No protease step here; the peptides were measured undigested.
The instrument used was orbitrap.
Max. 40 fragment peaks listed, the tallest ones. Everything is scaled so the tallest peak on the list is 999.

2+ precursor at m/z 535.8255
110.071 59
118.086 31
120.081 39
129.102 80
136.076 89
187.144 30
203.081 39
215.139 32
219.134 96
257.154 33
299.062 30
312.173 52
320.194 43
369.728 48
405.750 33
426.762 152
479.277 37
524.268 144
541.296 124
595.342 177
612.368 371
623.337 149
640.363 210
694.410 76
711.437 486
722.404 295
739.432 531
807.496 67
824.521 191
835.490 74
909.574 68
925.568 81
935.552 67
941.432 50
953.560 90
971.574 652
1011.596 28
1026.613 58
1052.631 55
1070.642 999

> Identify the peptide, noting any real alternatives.
1. RRNNVVITV, 99%

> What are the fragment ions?
1070.642 = prec; 739.432 = b6; 711.437 = a6; 612.368 = a5; 722.404 = b6-NH3; 640.363 = b5; 426.762 = b7^2; 623.337 = b5-NH3; 524.268 = b4-NH3; 541.296 = b4; 219.134 = y2; 953.560 = b8; 925.568 = a8; 835.490 = b7-NH3; 935.552 = b8-H2O; 312.173 = b5-NH3^2; 118.086 = y1